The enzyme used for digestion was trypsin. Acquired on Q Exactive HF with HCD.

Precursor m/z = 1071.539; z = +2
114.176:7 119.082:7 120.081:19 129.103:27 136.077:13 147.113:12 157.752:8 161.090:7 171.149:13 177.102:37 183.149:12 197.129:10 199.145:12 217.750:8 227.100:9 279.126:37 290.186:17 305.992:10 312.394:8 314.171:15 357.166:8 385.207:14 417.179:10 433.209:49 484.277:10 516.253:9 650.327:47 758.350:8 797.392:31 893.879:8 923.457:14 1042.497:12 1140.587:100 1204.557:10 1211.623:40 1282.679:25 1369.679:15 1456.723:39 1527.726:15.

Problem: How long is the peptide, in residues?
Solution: Number of residues: 20.

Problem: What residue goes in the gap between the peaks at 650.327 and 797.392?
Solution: It works out to 147.065, which fits phenylalanine (F) (residue mass 147.068).

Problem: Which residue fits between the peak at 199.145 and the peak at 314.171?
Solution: That is a gap of 115.026, so it matches aspartate (D) (residue mass 115.027).

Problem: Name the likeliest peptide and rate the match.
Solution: VVDVAMASSAAPVFFPTYNR
Est. probability: 0.98
Other candidates: n/a

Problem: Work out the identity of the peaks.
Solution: 120.081 (imm(F)); 136.077 (imm(Y)); 171.149 (a2); 197.129 (int PV); 199.145 (b2); 314.171 (b3); 385.207 (int VDVA); 417.179 (int DVAM); 484.277 (b5); 650.327 (y5); 797.392 (y6); 1140.587 (y9); 1211.623 (y10); 1456.723 (y13)

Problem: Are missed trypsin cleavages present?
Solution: None present.